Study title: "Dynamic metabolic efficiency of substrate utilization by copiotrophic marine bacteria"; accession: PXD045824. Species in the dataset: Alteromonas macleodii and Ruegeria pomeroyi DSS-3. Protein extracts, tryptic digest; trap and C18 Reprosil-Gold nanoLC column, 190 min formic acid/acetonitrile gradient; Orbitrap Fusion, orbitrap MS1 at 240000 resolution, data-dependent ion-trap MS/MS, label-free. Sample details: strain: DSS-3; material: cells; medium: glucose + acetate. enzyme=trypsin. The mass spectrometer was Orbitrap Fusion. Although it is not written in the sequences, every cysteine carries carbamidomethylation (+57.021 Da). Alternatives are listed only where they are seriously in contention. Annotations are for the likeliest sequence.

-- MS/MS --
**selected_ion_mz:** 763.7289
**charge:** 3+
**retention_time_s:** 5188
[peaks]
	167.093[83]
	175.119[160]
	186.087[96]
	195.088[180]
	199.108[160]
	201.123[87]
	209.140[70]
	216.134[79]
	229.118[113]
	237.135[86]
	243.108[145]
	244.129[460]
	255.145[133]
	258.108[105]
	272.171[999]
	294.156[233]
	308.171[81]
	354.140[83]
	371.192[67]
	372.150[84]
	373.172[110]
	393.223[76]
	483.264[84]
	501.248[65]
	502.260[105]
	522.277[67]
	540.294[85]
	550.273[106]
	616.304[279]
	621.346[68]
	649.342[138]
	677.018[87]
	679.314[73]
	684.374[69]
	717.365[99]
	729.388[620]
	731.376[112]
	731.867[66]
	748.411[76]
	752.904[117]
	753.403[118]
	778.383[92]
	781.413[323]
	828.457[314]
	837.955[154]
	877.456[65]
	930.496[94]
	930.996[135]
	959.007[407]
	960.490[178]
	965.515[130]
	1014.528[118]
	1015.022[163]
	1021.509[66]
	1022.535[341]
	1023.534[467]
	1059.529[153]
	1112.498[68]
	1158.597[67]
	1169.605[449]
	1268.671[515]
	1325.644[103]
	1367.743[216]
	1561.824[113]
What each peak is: int(GH-CO) (167.093), y1 (175.119), int(GQ) (186.087), int(GH) (195.088), int(VE-CO) (201.123), int(HV-CO) (209.140), a3 (216.134), int(VE) (229.118), int(HV) (237.135), int(GGQ) (243.108), b3 (244.129), y2-NH3 (255.145), y2 (272.171), int(GHV) (294.156), int(IGH) (308.171), int(EGGQ) (372.150), b4 (373.172), int(GHVV) (393.223), y8++ (483.264), y4 (502.260), y5 (616.304), y12++ (684.374), y6 (729.388), y13++ (752.904), y13++ M+1 (753.403), y14++ (781.413), y7 (828.457), y15++ (837.955), y17++ (930.496), y17++ M+1 (930.996), y18++ (959.007), y8 (965.515), y19-H2O++ (1014.528), y19-NH3++ (1015.022), b11 (1021.509), y9 (1022.535), y19++ (1023.534), y10 (1169.605), y11 (1268.671), y12 (1367.743), y14 (1561.824)
Sequence: SGVEGGQIGHVVFGHVINTEPR
How sure: 99%
Calculated mass: 2288.1662 Da | Mass error: -0.6 ppm | Intensity explained: 80% | Bonds covered: 17 of 21 | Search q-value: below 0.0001 | Protein's organism: Ruegeria pomeroyi | Stretches of unproven order: S1-V3, G6-Q7, T19-E20